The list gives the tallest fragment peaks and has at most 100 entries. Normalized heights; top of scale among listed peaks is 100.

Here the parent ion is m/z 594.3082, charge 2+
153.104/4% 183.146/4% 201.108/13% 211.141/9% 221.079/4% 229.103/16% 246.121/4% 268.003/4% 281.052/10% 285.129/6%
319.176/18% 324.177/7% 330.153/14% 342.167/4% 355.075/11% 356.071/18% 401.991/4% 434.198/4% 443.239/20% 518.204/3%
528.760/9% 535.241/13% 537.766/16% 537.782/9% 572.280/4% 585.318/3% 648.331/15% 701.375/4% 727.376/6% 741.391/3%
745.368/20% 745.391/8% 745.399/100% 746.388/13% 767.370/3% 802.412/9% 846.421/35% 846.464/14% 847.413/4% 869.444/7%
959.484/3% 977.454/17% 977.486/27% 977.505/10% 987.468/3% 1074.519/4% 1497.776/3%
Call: LPMTPITDSGR (prob. 0.99)
Modified residues: none
Calculated monoisotopic mass: 1186.6016 Da
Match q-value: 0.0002
Taxon: Escherichia coli
Labelled peaks:
319.176 y3 +SGR
434.198 y4 +D
535.241 y5 +T
648.331 y6 +I
745.391 y7 +P
846.421 y8 +T
977.486 y9 +M
1074.519 y10 +P
537.766 y10^2+
211.141 b2 +LP
443.239 b4 +MT
869.444 b8
727.376 y7-H2O
528.760 y10-H2O^2+
324.177 b3-H2O
183.146 a2

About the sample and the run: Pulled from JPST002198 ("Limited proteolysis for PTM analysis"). The digesting enzyme was trypsin. Mass spectrometer used: TripleTOF 5600.